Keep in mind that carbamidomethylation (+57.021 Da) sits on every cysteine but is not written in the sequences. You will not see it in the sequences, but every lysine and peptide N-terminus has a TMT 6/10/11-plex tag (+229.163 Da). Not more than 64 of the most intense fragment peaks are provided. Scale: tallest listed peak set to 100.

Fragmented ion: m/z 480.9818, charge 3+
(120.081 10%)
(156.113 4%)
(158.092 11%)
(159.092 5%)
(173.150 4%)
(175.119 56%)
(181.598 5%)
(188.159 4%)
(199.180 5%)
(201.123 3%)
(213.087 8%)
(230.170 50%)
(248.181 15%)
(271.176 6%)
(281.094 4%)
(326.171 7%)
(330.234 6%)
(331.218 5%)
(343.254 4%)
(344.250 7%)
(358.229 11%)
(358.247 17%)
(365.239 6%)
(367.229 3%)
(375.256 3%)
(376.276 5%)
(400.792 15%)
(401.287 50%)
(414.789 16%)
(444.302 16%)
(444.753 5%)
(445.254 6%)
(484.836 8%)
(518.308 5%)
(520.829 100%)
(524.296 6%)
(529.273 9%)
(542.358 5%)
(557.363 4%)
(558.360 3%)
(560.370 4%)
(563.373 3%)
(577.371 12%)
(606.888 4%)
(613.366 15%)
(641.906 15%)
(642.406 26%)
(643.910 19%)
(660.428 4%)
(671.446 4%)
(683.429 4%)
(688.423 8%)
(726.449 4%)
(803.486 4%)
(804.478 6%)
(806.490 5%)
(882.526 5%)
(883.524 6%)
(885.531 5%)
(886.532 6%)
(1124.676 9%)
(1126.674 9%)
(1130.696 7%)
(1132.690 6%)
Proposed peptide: QKLPDLLR
Confidence: 99%
Also possible: n/a
PTMs: only the fixed ones
Elemental formula: C60[13C]8H119N15[15N]2O16
Theoretical neutral mass: 1439.9230 Da
Precursor error: +0.4 ppm
Matched intensity: 54%
Bonds covered: 6 of 7
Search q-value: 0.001
Ions assigned: 175.119 (y1) | 401.287 (y3) | 613.366 (y5) | 726.449 (y6) | 542.358 (y7^2) | 358.229 (b1) | 358.247 (b2^2) | 414.789 (b3^2) | 520.829 (b5^2) | 577.371 (b6^2) | 158.092 (y1-17) | 271.176 (y2-17) | 330.234 (a1) | 213.087 (internal PD) | 326.171 (internal LPD) | 683.429 (internal KLPD) | 230.170 (cleaved tag)

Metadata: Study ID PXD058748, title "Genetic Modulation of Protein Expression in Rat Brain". Source organism: Rattus norvegicus. Experimental condition: material: whole brain. Proteolysis: trypsin. MS instrument: Orbitrap Fusion | fragmentation: HCD.